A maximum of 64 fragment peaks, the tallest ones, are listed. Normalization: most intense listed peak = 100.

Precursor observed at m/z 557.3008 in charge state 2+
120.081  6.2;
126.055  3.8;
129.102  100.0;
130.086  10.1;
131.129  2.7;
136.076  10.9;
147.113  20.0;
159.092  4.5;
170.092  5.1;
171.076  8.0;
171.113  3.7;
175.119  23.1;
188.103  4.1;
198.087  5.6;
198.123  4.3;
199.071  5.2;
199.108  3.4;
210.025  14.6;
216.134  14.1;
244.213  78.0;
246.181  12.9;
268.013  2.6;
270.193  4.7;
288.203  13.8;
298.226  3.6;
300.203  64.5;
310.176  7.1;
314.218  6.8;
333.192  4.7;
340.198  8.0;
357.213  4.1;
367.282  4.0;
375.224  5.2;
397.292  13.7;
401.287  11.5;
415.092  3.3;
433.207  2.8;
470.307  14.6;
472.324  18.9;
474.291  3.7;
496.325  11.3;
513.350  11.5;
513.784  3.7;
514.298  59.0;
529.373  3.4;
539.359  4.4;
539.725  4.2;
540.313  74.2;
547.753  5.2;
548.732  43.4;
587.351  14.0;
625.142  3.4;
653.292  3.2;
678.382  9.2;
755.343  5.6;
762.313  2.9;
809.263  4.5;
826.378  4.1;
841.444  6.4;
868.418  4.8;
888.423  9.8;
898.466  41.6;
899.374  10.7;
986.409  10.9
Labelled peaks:
mz,ion
147.113,y1 +K
246.181,y2 +V
375.224,y3 +E
474.291,y4 +V
678.382,y6 +GF
841.444,y7 +Y
898.466,y8 +G
513.784,y9^2+ +K
216.134,b2 +SK
868.418,b8
129.102,y1-H2O
130.086,y1-NH3
357.213,y3-H2O
198.123,b2-H2O
199.108,b2-NH3
120.081,immonium F
136.076,immonium Y
Sequences that fit:
1) SKGYGFVEVK [firm, 99%]
PTMs: none
Chemical formula: C52H80N12O15
Precursor mass error: +0.4 ppm
Explained intensity: 29%
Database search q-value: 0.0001
Source protein: Enhancer binding protein-2, putative (EHI_182670, C4LV48)
Location: 178-187

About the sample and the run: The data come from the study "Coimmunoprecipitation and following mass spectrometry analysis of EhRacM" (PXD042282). The sample was sourced from Entamoeba histolytica HM-1:IMSS. The sample: strain: HM-1:IMSS; material: trophozoites; genotype: empty vector (pEhEx-HA mock); treatment: DSP crosslinking; medium: BIS medium; extract: anti-HA co-immunoprecipitation eluate. The protein sample was treated with trypsin for digestion. The instrument was Orbitrap Fusion Lumos.